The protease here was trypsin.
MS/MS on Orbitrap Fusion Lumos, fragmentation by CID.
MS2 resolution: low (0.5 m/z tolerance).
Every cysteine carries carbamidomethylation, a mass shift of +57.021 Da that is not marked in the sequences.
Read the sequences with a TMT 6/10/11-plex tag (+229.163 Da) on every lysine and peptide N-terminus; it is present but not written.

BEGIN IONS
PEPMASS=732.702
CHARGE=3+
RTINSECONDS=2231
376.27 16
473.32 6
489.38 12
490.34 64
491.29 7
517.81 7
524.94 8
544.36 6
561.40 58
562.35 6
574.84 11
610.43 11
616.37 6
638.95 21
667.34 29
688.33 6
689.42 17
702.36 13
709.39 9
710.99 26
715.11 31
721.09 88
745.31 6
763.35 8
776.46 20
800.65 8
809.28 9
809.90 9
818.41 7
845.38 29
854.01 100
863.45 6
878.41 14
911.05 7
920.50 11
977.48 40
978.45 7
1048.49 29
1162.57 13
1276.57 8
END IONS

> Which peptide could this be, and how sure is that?
QEEFDVANNGSSQANK
Match confidence: 99%

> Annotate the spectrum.
376.27 = y1; 473.32 = y2-NH3; 489.38 = b6 2+; 490.34 = y2; 491.29 = y2 13C; 517.81 = y8 2+; 524.94 = b7 2+; 544.36 = y3-NH3; 561.40 = y3; 562.35 = y3 13C; 574.84 = y9 2+; 610.43 = y10 2+; 616.37 = b3; 638.95 = b9 2+; 667.34 = b10 2+; 689.42 = y4; 710.99 = b11 2+; 763.35 = b4; 776.46 = y5; 809.28 = b13-H2O 2+; 818.41 = b13 2+; 854.01 = b14 2+; 863.45 = y6; 878.41 = b5; 920.50 = y7; 977.48 = b6; 978.45 = b6 13C; 1048.49 = b7; 1162.57 = b8; 1276.57 = b9

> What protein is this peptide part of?
Tripeptidyl-peptidase 2 (TPP2, P29144), residues 153 to 168.

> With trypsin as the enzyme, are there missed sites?
There are none.